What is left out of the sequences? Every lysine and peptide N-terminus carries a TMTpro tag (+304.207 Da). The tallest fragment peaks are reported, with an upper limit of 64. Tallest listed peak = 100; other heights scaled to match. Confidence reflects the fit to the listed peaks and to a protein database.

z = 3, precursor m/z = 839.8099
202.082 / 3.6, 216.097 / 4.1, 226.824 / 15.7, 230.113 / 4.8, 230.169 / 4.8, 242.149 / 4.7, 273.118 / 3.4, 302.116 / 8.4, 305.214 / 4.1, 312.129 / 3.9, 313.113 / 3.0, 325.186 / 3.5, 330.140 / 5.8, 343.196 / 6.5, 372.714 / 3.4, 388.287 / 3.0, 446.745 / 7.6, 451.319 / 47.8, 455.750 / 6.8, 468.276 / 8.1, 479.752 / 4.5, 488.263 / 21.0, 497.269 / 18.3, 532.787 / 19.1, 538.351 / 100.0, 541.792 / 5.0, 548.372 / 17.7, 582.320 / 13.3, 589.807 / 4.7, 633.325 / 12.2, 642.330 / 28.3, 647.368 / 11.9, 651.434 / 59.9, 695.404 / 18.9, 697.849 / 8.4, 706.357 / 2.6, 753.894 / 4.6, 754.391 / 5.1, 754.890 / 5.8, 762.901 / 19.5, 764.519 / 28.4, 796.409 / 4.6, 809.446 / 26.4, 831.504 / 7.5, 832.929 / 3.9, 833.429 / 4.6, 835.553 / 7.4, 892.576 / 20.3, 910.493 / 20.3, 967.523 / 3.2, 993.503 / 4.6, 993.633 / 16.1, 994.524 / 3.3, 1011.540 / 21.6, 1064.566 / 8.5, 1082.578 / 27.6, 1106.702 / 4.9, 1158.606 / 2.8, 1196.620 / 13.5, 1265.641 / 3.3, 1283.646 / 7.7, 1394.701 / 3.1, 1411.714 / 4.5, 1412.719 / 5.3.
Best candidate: YNLNTTANSQLTGALLSK, almost certain
Modified residues: only the fixed ones | Elemental formula: C98[13C]14H187N25[15N]4O35 | Bonds covered: 17 of 17 | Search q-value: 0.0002 | Residues whose order the peaks leave open: none
Fragment ions: [(202.082, "NS internal"), (216.097, "NT internal"), (230.113, "TGA internal"), (242.149, "QL internal"), (273.118, "ANS internal"), (305.214, "whole tag"), (312.129, "NSQ-H2O internal"), (325.186, "QLT-H2O internal"), (330.140, "NSQ internal"), (343.196, "QLT internal"), (451.319, "y1"), (468.276, "b1"), (538.351, "y2"), (582.320, "b2"), (651.434, "y3"), (695.404, "b3"), (764.519, "y4"), (809.446, "b4"), (835.553, "y5"), (892.576, "y6"), (910.493, "b5"), (993.633, "y7"), (1011.540, "b6"), (1064.566, "b7-H2O"), (1082.578, "b7"), (1106.702, "y8"), (1196.620, "b8"), (1265.641, "b9-H2O"), (1283.646, "b9"), (1411.714, "b10"), (1412.719, "b10 iso1")]

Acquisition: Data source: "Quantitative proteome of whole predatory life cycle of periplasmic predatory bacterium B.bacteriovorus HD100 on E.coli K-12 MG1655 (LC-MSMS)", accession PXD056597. Organism of origin: Bdellovibrio bacteriovorus HD100. Cell pellets boiled in SDS/DTT, SP3 cleanup, trypsin digestion, TMTpro 18-plex labelling with pooled reference, high-pH reversed-phase prefractionation into 9 pools, nano-LC C18 DDA on Orbitrap with HCD. Sample conditions: strain: HD100 and K-12 MG1655; material: cell pellet; genotype: wild type; medium: Ca/HEPES buffer. Proteolysis was carried out with trypsin. Data were collected on Orbitrap Fusion Lumos.